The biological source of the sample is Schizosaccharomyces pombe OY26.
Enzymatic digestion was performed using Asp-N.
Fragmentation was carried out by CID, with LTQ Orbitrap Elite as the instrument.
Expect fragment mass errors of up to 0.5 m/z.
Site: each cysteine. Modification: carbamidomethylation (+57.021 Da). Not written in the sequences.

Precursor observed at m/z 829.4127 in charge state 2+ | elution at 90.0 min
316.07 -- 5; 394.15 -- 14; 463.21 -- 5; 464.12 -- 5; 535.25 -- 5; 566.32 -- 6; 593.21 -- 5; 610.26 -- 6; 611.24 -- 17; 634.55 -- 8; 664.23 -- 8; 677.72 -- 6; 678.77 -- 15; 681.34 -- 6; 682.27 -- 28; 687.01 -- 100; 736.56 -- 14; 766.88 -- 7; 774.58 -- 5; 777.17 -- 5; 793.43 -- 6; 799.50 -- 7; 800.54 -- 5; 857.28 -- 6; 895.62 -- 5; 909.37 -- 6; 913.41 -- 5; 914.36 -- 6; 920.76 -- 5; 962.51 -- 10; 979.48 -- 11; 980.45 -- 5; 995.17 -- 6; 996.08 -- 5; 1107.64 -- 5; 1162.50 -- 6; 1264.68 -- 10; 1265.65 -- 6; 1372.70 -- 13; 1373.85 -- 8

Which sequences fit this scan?
DAVPIQNLENAVKCS
Reliability: high

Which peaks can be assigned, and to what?
394.15 = y3 | 1162.50 = y10 | 1372.70 = y12 | 687.01 = y12++ | 736.56 = y13++ | 1264.68 = b12 | 962.51 = b9-H2O | 1265.65 = b12 isotope | 1373.85 = y12 isotope

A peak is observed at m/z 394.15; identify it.
The signal at m/z 394.15 is annotated y3: the last 3 residues (KCS), charge 1+.

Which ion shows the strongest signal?
Peak m/z 687.01 -> y12++: the last 12 residues (PIQNLENAVKCS), charge 2+.

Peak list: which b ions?
b12.